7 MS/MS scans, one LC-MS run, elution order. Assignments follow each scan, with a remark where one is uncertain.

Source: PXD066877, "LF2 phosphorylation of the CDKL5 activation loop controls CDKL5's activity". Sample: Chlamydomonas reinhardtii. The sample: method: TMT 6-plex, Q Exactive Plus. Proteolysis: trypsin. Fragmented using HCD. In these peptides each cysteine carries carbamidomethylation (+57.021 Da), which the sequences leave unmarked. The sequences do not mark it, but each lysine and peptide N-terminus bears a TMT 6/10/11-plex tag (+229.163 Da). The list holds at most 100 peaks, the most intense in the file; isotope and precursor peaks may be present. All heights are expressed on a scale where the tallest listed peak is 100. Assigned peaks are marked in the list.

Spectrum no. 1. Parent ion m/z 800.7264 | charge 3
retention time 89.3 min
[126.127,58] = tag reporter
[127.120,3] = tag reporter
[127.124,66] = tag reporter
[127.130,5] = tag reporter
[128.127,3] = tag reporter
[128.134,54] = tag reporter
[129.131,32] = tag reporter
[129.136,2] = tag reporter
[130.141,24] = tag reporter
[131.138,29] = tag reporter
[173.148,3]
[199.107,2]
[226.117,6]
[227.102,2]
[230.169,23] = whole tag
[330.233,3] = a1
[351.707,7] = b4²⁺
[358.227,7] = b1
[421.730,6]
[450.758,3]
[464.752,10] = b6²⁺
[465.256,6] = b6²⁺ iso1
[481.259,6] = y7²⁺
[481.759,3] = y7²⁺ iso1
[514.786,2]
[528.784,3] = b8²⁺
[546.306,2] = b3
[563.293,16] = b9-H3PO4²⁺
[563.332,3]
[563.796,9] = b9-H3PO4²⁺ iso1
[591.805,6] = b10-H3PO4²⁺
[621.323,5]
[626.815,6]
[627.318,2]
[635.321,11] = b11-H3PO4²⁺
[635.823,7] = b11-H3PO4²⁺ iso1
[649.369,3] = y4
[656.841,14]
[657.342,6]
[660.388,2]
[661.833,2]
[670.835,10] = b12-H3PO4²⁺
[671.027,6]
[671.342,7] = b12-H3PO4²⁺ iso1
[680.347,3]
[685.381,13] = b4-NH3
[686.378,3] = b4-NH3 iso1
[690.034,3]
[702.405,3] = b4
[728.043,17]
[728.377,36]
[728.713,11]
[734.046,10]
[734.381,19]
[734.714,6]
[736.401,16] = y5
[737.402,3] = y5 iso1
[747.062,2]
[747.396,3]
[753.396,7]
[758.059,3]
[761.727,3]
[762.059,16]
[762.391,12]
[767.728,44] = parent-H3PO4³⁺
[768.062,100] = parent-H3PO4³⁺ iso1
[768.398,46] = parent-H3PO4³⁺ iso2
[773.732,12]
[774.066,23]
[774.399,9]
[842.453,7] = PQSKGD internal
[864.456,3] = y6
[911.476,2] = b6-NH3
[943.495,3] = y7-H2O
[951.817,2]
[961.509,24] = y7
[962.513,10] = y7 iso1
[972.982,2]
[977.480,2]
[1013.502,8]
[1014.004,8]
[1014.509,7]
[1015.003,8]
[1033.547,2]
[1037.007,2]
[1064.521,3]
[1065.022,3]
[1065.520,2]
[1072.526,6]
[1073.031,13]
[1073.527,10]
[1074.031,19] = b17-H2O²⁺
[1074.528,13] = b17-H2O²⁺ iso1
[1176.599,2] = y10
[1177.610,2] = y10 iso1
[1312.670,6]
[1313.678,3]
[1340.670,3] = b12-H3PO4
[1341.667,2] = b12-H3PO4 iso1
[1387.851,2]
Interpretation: QTSRPEAGS(ph)GSAPQSKGDT isolated at M+1
Estimated probability: 0.98

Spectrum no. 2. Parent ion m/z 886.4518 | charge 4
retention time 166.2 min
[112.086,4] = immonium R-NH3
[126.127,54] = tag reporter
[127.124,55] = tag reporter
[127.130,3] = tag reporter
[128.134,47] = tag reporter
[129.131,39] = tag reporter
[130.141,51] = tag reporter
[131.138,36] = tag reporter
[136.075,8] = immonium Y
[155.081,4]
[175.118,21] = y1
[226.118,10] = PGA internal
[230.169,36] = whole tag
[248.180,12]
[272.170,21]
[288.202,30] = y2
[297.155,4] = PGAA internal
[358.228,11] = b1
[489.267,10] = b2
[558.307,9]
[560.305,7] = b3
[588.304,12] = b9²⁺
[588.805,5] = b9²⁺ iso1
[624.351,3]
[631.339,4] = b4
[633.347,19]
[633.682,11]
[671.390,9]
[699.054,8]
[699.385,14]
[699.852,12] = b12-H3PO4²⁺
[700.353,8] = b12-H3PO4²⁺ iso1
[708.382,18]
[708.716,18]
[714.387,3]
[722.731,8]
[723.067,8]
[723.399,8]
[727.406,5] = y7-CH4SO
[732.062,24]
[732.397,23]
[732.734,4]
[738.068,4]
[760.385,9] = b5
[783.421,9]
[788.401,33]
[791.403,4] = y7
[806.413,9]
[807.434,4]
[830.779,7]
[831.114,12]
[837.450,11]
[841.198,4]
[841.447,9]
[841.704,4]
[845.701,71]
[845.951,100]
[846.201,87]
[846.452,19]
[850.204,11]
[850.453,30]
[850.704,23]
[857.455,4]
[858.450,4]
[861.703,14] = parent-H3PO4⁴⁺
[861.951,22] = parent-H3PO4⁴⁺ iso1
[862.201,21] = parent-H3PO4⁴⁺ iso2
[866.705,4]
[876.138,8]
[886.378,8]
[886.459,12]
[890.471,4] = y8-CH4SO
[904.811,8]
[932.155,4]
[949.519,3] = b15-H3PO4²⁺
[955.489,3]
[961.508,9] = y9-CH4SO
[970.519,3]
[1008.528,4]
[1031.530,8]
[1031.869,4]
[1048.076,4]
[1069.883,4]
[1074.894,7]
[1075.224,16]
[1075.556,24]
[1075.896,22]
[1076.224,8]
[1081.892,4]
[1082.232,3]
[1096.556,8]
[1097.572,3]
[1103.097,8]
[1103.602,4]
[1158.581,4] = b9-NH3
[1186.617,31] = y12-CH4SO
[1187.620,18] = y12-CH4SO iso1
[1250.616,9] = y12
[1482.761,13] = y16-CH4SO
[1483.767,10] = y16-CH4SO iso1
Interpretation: QMAAESTARPGS(ph)AAKPGAAPGAAYGM(ox)AVELR isolated at M+1
Estimated probability: 0.75
Competing matches: QMAAES(ph)TARPGSAAKPGAAPGAAYGM(ox)AVELR isolated at M+1 (prob. 0.10)
The peaks do not settle the modification site.

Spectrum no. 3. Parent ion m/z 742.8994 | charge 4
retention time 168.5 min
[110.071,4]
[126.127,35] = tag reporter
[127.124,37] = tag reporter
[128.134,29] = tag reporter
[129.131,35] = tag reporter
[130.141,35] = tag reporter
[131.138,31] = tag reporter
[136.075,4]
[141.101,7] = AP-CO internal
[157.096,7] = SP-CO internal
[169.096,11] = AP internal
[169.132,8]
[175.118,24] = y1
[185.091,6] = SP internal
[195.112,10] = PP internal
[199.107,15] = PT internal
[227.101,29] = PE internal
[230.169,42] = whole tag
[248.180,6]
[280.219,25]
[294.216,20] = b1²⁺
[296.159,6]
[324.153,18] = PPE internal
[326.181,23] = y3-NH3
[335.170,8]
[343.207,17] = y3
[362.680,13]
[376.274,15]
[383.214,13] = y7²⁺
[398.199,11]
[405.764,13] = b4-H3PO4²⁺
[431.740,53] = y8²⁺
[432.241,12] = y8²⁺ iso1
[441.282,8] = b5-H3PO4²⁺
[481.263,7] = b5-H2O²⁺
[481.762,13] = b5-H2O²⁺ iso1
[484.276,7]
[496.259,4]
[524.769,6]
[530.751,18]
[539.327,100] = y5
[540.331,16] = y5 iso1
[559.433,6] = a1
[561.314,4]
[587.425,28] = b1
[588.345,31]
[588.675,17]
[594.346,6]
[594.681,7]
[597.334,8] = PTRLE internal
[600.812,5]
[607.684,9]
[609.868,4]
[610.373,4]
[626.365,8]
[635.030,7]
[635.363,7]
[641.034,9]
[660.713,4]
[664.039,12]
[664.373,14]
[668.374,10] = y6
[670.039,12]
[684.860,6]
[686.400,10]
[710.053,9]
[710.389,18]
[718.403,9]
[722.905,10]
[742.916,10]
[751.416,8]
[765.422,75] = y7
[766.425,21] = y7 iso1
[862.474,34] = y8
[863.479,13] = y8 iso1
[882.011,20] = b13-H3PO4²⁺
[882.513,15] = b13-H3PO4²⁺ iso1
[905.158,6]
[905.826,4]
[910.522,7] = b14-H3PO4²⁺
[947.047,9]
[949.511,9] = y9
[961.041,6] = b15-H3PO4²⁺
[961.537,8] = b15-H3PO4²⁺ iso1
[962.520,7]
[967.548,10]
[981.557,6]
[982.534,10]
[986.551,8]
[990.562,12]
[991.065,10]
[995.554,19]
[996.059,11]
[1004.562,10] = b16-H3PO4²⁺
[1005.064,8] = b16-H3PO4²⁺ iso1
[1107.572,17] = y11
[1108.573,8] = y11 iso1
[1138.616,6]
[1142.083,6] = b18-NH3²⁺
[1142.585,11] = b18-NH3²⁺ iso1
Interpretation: KPGS(ph)APTRLEGLDGTSPPEPVPAR isolated at M+1
Estimated probability: 0.98

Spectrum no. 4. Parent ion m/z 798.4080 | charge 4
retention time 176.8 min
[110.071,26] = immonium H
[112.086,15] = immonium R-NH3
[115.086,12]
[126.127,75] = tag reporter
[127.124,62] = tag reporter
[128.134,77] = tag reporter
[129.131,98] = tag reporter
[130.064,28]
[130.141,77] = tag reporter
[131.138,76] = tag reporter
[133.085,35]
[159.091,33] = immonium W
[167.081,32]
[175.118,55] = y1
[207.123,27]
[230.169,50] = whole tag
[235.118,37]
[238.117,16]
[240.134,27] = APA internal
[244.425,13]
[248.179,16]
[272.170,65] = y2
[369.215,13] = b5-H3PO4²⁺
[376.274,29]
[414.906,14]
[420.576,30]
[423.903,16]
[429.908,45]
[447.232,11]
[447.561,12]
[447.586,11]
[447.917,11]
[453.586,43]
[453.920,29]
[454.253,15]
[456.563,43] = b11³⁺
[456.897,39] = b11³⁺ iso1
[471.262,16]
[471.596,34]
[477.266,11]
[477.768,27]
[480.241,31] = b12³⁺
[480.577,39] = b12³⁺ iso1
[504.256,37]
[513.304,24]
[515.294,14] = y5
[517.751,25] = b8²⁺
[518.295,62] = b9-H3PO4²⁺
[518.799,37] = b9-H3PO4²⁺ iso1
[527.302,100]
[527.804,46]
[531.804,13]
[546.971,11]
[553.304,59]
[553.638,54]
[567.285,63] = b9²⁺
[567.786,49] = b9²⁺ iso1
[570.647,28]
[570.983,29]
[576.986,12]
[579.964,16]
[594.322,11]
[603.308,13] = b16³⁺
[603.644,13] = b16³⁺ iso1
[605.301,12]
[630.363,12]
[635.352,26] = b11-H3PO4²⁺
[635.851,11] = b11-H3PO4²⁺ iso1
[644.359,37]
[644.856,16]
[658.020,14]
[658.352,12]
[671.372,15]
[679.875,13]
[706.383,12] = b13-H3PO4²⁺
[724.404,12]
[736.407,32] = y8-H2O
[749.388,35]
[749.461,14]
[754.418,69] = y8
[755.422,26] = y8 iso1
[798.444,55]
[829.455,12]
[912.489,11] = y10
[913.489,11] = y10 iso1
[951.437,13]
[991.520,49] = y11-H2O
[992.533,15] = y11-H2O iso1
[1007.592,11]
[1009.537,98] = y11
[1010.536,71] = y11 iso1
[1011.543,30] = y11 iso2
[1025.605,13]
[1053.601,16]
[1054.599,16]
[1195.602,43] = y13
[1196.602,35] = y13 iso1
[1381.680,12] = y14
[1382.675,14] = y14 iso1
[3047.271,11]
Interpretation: NRPGT(ph)AGAVPHAALNAWGEPSAPAAVGSPR isolated at M+2
Estimated probability: 0.75
Competing matches: NRPGT(ph)AGAVPHAALN(deam)AWGEPSAPAAVGSPR isolated at M+1 (prob. 0.25)
Deamidation and a 13C precursor both add about 1 Da.

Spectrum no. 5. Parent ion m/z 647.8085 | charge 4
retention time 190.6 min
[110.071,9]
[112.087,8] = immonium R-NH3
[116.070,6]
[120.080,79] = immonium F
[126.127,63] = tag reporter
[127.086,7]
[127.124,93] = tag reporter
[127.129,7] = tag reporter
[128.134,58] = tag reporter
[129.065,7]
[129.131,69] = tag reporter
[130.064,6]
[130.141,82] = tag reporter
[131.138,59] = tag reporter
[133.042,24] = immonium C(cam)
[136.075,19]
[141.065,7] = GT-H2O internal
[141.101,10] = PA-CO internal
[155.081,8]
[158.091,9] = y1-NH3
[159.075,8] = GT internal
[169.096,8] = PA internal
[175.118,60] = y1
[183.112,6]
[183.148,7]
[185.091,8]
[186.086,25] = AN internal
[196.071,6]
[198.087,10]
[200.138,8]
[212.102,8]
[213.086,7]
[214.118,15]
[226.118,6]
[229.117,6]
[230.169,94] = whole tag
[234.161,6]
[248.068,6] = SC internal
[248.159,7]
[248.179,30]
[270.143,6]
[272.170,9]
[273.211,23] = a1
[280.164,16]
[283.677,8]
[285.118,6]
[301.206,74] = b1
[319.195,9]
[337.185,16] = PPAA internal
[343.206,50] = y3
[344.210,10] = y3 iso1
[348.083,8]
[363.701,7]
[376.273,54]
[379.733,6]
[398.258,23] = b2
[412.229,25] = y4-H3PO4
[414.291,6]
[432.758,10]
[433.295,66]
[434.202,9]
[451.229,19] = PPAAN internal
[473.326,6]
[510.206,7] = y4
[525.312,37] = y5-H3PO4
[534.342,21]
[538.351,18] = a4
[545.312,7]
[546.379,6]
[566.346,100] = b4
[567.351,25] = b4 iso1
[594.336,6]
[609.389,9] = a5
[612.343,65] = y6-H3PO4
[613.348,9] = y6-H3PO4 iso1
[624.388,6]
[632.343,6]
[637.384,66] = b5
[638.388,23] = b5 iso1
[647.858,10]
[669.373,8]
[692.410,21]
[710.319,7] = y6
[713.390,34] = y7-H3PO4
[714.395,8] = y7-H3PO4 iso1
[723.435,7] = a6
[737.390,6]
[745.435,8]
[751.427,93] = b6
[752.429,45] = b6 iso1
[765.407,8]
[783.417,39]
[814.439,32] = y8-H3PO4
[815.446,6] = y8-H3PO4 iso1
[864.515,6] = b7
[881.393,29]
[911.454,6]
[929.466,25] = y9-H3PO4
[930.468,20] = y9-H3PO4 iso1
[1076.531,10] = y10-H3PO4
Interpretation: APPAANLSGTGSCFDTTSLS(ph)PAR isolated at M+1
Estimated probability: 0.99

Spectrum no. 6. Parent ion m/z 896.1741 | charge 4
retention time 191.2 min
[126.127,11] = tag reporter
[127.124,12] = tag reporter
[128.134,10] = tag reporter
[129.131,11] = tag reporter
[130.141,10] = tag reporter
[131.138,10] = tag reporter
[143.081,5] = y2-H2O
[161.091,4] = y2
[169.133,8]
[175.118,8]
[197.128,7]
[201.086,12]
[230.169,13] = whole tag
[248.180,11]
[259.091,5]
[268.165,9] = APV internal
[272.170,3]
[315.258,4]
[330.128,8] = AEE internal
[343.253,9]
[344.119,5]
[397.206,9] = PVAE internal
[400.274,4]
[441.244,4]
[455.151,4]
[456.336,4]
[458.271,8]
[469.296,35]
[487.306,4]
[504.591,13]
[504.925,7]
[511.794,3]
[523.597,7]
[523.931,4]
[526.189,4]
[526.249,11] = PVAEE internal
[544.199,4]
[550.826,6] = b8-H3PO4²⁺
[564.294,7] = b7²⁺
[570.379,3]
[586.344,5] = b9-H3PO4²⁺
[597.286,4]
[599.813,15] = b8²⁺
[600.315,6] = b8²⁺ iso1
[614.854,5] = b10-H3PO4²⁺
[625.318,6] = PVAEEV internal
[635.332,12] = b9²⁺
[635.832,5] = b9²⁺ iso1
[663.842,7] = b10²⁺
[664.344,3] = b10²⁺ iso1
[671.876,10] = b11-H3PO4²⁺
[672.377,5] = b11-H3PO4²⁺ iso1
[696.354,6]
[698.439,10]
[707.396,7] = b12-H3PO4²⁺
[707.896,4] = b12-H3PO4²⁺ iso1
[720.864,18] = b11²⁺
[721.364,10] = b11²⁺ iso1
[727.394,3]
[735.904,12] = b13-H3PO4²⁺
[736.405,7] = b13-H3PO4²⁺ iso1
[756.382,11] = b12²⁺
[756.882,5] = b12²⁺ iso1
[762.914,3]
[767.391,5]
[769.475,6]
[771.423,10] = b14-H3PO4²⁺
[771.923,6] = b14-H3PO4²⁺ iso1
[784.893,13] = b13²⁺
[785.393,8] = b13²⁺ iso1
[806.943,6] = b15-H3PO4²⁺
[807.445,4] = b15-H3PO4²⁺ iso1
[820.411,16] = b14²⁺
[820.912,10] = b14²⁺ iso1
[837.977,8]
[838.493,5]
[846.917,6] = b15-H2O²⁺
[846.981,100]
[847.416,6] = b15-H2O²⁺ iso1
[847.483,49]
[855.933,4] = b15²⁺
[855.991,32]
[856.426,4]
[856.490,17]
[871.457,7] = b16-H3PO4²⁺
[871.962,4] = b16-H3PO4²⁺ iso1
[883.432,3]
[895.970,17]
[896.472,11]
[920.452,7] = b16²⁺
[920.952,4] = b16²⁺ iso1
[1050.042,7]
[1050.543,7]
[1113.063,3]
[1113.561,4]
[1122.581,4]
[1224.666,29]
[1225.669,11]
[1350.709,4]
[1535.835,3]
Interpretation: KGS(ph)TSGAAAGNAGAAEGGGGDAEEAAAPVAEEVAAA isolated at M+1
Estimated probability: 0.40
Competing matches: KGSTS(ph)GAAAGNAGAAEGGGGDAEEAAAPVAEEVAAA isolated at M+1 (prob. 0.30); KGST(ph)SGAAAGNAGAAEGGGGDAEEAAAPVAEEVAAA isolated at M+1 (prob. 0.15)
The peaks do not settle the modification site.

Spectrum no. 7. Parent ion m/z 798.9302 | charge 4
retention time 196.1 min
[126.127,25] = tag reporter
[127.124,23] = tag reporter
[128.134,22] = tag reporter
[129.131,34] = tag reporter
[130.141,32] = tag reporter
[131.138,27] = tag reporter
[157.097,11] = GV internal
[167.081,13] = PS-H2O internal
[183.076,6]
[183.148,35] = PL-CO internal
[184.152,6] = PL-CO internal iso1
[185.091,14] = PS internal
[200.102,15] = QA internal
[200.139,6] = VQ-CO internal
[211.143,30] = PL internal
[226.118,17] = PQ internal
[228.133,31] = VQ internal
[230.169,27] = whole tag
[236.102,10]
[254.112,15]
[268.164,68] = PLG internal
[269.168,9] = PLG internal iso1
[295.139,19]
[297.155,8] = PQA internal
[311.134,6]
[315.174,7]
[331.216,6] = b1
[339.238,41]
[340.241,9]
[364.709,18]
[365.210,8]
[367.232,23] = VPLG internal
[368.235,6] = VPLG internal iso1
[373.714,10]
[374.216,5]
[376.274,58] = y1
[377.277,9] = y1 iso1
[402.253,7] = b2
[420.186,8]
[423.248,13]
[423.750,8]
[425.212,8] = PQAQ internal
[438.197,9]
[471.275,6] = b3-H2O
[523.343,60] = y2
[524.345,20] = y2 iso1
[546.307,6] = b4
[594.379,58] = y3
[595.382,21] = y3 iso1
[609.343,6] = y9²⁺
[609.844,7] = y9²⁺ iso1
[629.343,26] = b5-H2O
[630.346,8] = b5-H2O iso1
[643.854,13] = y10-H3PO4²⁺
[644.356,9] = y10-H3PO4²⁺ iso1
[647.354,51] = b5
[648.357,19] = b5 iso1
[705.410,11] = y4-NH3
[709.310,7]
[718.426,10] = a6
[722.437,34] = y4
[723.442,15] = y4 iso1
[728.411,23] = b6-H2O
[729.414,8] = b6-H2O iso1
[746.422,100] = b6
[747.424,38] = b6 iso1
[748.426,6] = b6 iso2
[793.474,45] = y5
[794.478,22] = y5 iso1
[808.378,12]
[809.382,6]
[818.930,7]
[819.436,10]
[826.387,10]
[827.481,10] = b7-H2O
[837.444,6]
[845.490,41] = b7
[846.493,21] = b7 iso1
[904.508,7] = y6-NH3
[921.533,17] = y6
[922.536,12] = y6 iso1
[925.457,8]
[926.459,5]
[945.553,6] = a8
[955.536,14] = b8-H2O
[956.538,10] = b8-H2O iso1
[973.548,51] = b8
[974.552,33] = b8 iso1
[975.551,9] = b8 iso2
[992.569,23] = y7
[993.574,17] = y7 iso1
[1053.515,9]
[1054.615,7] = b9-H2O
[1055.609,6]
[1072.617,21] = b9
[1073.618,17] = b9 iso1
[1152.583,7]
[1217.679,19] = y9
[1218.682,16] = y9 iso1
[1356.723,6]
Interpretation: TASGTVVQVPLGVPSPSS(ph)PQAQAQAFK isolated at M+2
Estimated probability: 0.75
Competing matches: TASGTVVQVPLGVPS(ph)PSSPQAQAQAFK isolated at M+2 (prob. 0.20)
The peaks do not settle the modification site.